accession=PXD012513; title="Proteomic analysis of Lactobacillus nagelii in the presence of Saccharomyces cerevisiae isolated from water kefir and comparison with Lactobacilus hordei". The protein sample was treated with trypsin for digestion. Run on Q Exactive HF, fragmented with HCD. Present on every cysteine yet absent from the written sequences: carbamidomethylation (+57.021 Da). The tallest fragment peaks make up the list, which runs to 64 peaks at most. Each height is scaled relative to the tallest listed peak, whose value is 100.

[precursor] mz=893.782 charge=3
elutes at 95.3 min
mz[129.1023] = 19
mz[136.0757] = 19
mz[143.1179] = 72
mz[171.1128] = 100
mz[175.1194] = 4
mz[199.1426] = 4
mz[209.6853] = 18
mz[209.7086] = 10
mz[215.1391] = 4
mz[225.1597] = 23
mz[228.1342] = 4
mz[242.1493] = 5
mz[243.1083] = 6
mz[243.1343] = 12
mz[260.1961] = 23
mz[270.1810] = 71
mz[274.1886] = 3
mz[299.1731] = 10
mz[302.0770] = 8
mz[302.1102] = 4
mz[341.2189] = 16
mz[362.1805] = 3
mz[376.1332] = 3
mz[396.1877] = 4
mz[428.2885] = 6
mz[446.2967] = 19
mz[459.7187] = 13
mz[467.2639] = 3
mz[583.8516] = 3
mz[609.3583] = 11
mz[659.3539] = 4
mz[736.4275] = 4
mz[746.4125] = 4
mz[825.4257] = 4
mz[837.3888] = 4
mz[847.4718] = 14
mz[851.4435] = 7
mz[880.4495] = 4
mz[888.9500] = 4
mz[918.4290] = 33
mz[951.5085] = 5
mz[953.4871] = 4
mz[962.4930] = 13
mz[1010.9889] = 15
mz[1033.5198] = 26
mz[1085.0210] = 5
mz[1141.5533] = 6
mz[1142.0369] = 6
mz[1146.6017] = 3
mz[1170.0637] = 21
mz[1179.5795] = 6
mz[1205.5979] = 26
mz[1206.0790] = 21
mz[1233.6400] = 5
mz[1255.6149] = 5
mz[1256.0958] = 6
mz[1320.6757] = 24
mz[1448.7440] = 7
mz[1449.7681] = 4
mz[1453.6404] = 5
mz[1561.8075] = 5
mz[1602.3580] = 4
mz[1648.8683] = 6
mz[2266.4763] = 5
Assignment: AVVAGNFDEQSLQSSLADTHYSVKL (very high, 99%)
Mods: none; Monoisotopic mass: 2678.3188 Da; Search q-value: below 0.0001; Protein match: Carbonate dehydratase (BSQ49_02150, A0A3S6QMD1); Protein positions: 41-65; Organism: Liquorilactobacillus hordei; Neutral mass: 2678.324 Da; Residues the ladder does not order: A1-V2, N6-F7, S22-V23, K24-L25
Matched peaks: 260.1961 (y2 +KL), 446.2967 (y4 +SV), 609.3583 (y5 +Y), 746.4125 (y6 +H), 847.4718 (y7 +T), 962.4930 (y8 +D), 1033.5198 (y9 +A), 1146.6017 (y10 +L), 1233.6400 (y11 +S), 1320.6757 (y12 +S), 1448.7440 (y13 +Q), 1561.8075 (y14 +L), 1648.8683 (y15 +S), 888.9500 (y16²⁺ +Q), 953.4871 (y17²⁺ +E), 1010.9889 (y18²⁺ +D), 1141.5533 (y20²⁺ +NF), 1170.0637 (y21²⁺ +G), 1205.5979 (y22²⁺ +A), 171.1128 (b2 +AV), 270.1810 (b3 +V), 341.2189 (b4 +A), 659.3539 (b7 +GNF), 428.2885 (y4-H2O), 215.1391 (y4-NH3²⁺), 880.4495 (y16-NH3²⁺), 143.1179 (a2), 199.1426 (int VV), 228.1342 (int VAG), 242.1493 (int LQ), 243.1083 (int AGN), 136.0757 (imm. Y)